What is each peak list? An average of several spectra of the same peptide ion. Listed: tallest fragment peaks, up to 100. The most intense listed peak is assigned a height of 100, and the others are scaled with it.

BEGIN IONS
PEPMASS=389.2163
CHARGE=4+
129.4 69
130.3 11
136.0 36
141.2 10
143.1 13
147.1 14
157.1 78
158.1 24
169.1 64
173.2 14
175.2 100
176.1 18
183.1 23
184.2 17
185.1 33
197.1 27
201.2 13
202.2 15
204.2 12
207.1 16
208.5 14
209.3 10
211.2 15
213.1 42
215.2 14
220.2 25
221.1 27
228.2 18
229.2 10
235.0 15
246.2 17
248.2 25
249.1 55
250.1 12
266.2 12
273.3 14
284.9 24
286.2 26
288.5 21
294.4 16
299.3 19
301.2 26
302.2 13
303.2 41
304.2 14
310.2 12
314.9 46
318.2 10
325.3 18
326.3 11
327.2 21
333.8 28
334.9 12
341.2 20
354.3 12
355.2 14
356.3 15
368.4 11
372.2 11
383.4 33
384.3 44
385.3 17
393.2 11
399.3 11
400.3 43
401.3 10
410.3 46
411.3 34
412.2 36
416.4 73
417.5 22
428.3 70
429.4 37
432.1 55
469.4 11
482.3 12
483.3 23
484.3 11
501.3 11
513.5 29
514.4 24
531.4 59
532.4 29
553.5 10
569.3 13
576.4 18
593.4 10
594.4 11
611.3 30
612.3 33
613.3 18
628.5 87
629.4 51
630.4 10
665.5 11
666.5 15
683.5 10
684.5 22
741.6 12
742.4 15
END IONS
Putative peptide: ALQHYAELPDIKR (near certain, 99%)
Mods: none
Elemental formula: C70H112N20O20
Monoisotopic mass: 1552.8362 Da
Explained intensity: 22%
Cleavages seen: 8 of 12
What each peak is:
mz,ion
175.2,y_1
303.2,y_2
416.4,y_3
531.4,y_4
628.5,y_5
741.6,y_6
185.1,b_2
684.5,b_6
286.2,y_2-NH3
314.9,y_8 3+ or y_5 2+
136.0,imm(Y)
417.5,y_3 iso1

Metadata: The sample was prepared from Zea mays. For these spectra the fragmentation method was HCD. Fragment m/z values are accurate only to about 0.5.